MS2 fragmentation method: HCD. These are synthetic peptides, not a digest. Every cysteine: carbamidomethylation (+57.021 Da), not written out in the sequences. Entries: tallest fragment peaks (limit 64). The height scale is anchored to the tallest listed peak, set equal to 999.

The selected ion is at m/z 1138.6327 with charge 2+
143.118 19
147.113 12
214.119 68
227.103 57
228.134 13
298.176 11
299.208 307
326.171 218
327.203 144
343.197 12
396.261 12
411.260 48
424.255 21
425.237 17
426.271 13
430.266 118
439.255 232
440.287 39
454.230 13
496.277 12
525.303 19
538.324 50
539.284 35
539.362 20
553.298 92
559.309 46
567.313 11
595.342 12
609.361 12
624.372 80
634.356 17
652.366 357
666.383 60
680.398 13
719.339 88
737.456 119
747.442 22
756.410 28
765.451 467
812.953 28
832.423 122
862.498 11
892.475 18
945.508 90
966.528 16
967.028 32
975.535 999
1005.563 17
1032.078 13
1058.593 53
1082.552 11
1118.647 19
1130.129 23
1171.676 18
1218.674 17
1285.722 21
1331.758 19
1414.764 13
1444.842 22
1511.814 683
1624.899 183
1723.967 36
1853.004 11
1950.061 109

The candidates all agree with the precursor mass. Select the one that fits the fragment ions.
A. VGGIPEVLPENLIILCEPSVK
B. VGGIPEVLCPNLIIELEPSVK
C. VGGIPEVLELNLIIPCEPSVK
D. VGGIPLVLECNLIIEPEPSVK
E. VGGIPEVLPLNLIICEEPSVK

VGGIPEVLPENLIILCEPSVK, listed as A. Totals of matched b and y ions: 29 for A, 19 for B, 20 for C, 10 for D and 20 for E.

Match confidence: firm, 99%
Ion assignments: 147.11 y1, 430.27 y4, 559.31 y5, 719.34 y6, 832.42 y7, 945.51 y8, 1058.59 y9, 1171.68 y10, 1285.72 y11, 1414.76 y12, 1511.81 y13, 756.41 y13++, 1624.90 y14, 812.95 y14++, 1723.97 y15, 1853.00 y16, 1950.06 y17, 975.54 y17++, 1032.08 y18++, 214.12 b3, 327.20 b4, 424.26 b5, 553.30 b6, 652.37 b7, 765.45 b8, 862.50 b9, 1218.67 b12, 1331.76 b13, 1444.84 b14, 966.53 y17-H2O++, 967.03 y17-NH3++, 634.36 b7-H2O, 747.44 b8-H2O, 299.21 a4, 396.26 a5, 525.30 a6, 624.37 a7, 737.46 a8, 1130.13 precursor-NH3++, 227.10 int. PE, 228.13 int. NL, 326.17 int. PEV, 439.26 int. IPEV, 454.23 int. LPEN, 567.31 int. PENLI, 680.40 int. PENLII